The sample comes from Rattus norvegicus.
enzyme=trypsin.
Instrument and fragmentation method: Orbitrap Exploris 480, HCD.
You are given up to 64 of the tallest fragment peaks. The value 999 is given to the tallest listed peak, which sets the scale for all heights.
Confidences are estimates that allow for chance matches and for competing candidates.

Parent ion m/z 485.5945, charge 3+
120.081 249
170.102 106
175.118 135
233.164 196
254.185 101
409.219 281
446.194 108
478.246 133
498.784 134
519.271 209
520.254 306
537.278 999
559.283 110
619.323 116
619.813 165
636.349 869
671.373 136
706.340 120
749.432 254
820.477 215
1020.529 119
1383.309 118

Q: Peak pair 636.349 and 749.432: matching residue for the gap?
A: Gap: 113.083 | Match: leucine or isoleucine (L/I) | Residue mass: 113.084

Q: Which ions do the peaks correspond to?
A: {"175.118": "y1", "409.219": "y3", "537.278": "y4", "636.349": "y5", "749.432": "y6", "820.477": "y7", "706.340": "b7", "519.271": "y4-18", "520.254": "y4-17", "619.323": "y5-17", "233.164": "a2", "120.081": "imm F"}

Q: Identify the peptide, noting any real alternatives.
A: IFSSAEALVQSFR
Chance of being right: 99%

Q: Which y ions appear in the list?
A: y1, y3, y4, y5, y6 and y7.

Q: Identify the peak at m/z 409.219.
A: Identity of m/z 409.219: y3 - the last 3 residues (SFR), charge 1+.

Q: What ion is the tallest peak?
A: The peak at m/z 537.278 belongs to y4, i.e. the last 4 residues (QSFR), charge 1+.